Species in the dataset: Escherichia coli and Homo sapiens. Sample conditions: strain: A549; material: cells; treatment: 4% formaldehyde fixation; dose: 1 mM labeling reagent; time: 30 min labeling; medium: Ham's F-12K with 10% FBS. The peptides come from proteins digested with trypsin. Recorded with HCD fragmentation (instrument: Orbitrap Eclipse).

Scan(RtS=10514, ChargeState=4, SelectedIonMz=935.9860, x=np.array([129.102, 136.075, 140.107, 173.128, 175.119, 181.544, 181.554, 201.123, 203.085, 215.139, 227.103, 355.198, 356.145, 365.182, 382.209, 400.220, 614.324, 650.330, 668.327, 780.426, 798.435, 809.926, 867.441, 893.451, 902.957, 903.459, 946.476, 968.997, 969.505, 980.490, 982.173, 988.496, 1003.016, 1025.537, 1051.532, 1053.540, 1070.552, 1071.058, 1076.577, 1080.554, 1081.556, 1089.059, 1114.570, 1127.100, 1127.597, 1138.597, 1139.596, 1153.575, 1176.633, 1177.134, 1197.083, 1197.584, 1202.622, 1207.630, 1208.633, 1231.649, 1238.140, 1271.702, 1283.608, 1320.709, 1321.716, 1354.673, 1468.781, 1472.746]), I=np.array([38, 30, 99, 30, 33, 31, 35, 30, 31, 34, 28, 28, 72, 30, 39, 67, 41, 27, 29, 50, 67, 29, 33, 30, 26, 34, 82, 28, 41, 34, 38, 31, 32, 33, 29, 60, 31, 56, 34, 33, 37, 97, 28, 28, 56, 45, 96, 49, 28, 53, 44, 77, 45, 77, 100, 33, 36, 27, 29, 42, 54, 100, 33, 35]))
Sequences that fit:
#1 QSK[Propionyl]PVTTPEEIAQVATISAN[Deamidated]GDKEIGNIISDAMKK: 40%
Assigned peaks:
1076.58 → y10
809.93 → y15++
867.44 → y16++
902.96 → y17++
946.48 → y18++
1003.02 → y19++
1053.54 → y20++
1089.06 → y21++
1138.60 → y22++
1202.62 → y23++
1238.14 → y24++
1114.57 → y32+++
400.22 → b3
798.44 → b7
1153.58 → b10
129.10 → y1-H2O
1080.55 → y21-NH3++
382.21 → b3-H2O
780.43 → b7-H2O
1081.56 → b21-H2O++
356.15 → int(PEE)
668.33 → int(PEEIAQ)
903.46 → y17++ isotope